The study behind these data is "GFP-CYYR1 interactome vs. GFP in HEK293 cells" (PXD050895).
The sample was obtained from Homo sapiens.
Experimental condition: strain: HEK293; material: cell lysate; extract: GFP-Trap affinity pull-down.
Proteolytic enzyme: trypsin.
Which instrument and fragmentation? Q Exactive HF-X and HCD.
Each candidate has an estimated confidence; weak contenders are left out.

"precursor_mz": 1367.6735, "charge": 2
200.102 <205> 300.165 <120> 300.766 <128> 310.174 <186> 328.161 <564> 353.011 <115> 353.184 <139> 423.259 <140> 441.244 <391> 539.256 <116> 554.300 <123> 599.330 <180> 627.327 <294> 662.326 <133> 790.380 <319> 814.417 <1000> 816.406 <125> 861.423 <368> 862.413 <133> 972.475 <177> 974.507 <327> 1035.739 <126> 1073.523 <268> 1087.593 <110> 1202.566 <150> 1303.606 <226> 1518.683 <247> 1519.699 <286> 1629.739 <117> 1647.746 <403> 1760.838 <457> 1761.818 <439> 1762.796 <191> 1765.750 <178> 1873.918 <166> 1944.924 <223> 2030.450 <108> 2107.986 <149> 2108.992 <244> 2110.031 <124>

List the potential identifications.
AQQLWYAIIESQTETGTPYMLYK (99%)

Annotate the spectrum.
200.102: b2, 300.165: a3, 310.174: y2, 328.161: b3, 423.259: y3, 441.244: b4, 554.300: y4, 599.330: a5, 627.327: b5, 790.380: b6, 814.417: y6, 861.423: b7, 972.475: y8, 974.507: b8, 1073.523: y9, 1087.593: b9, 1202.566: y10, 1303.606: y11, 1629.739: y14-H2O, 1647.746: y14, 1760.838: y15, 1873.918: y16, 1944.924: y17, 2107.986: y18, 2108.992: y18 13C

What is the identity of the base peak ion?
At m/z 814.417 the ion is y6, which denotes the last 6 residues (PYMLYK), charge 1+.